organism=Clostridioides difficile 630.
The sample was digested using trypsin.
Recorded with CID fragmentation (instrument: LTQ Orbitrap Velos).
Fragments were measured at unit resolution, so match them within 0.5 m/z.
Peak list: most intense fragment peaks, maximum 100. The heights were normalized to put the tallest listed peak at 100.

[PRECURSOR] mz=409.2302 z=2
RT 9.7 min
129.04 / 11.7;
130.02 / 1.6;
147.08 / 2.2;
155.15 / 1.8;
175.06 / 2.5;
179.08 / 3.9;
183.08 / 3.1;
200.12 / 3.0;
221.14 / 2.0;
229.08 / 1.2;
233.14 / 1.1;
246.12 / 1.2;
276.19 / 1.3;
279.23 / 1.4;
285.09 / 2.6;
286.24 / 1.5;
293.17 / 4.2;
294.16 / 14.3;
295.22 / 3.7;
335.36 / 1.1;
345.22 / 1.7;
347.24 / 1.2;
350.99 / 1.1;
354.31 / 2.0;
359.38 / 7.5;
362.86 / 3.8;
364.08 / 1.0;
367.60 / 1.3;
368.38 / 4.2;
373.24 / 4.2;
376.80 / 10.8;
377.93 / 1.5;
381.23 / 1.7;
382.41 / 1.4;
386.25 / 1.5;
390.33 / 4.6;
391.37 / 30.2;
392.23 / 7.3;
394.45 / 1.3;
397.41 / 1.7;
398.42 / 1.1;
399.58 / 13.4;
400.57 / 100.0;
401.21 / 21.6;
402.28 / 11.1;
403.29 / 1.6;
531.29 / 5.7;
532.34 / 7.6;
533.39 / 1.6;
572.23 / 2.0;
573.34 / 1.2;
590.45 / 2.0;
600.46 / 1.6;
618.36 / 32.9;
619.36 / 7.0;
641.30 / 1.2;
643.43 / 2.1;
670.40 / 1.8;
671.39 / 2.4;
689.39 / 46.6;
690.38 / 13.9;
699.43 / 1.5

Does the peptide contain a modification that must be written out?
None to report.

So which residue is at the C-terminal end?
Arginine (R)

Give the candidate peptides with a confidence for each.
KASEGVAR
Reliability: 99%

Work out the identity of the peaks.
mz,ion
175.06,y1
402.28,y4
531.29,y5
618.36,y6
689.39,y7
200.12,b2
572.23,b6
643.43,b7
671.39,y7-H2O
183.08,b2-NH3
400.57,prec-H2O++
401.21,prec-NH3++
403.29,y4 M+1
619.36,y6 M+1
690.38,y7 M+1

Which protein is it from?
Tellurite associated resistance protein (CD630_16390, Q186J3), residues 70 to 77.

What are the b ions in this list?
b2, b6 and b7.

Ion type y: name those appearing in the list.
y1, y4, y5, y6 and y7.